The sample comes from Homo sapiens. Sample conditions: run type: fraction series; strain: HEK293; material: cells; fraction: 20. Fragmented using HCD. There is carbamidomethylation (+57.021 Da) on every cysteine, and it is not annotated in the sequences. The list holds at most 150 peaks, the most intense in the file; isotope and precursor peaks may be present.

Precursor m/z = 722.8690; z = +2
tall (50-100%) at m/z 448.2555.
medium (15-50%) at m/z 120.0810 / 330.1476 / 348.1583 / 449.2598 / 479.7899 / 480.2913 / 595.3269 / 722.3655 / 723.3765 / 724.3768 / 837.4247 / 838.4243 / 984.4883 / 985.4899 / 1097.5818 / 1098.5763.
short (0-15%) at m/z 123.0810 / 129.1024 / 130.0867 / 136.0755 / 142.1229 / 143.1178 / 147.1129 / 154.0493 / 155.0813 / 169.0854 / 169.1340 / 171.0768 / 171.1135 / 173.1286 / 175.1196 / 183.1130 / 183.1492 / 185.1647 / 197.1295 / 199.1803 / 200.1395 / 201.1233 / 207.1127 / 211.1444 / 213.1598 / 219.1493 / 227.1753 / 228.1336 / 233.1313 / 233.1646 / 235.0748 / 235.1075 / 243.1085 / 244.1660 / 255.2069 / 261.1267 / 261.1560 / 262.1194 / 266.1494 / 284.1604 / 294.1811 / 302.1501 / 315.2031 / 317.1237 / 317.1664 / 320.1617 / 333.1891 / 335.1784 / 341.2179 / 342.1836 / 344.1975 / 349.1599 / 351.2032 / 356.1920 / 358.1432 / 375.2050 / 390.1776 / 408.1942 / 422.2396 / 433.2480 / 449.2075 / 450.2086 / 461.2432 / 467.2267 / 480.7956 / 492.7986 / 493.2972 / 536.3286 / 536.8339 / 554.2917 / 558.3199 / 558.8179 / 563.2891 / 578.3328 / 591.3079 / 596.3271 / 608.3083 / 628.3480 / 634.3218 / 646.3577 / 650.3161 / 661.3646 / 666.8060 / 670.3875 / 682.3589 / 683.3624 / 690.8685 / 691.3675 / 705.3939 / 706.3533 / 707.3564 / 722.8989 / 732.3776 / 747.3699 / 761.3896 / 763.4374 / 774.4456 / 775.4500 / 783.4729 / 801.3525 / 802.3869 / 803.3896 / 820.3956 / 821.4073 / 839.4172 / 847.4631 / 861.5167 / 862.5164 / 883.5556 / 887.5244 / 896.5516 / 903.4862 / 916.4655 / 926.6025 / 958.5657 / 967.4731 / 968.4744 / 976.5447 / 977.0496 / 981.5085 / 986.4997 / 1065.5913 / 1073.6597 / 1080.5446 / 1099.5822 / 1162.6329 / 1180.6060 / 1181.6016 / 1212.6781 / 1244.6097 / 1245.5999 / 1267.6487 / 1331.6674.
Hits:
  LSM[+15.9949]LFNQFPGFK - 0.99
Modifications: oxidation on M3 | Calculated monoisotopic mass: 1443.7221 Da | Share of listed intensity explained: 53% | Order taken from the database: L1-S2, N6-Q7
What each peak is: {"120.0810": "immonium F", "129.1024": "y1-H2O", "130.0867": "y1-NH3", "147.1129": "y1", "155.0813": "PG internal", "173.1286": "a2", "183.1130": "b2-H2O", "201.1233": "b2", "233.1313": "M[+15.9949]L-CO internal", "235.0748": "SM[+15.9949] internal", "243.1085": "NQ internal", "261.1267": "M[+15.9949]L internal", "262.1194": "FN internal", "284.1604": "b3-CH4SO", "294.1811": "y2", "302.1501": "FPG internal", "320.1617": "a3", "330.1476": "b3-H2O", "333.1891": "y3-H2O", "348.1583": "b3", "349.1599": "b3+i", "351.2032": "y3", "375.2050": "LFN internal", "390.1776": "FNQ internal", "408.1942": "M[+15.9949]LF internal", "433.2480": "a4", "448.2555": "y4", "449.2598": "y4+i", "461.2432": "b4", "595.3269": "y5", "596.3271": "y5+i", "608.3083": "b5", "690.8685": "parent-CH4SO²⁺", "691.3675": "parent-CH4SO²⁺+i", "706.3533": "y6-NH3", "707.3564": "y6-NH3+i", "820.3956": "y7-NH3", "837.4247": "y7", "838.4243": "y7+i", "967.4731": "y8-NH3", "984.4883": "y8", "985.4899": "y8+i", "986.4997": "y8+2i", "1080.5446": "y9-NH3", "1097.5818": "y9", "1098.5763": "y9+i", "1099.5822": "y9+2i", "1244.6097": "y10", "1267.6487": "y11-CH4SO"}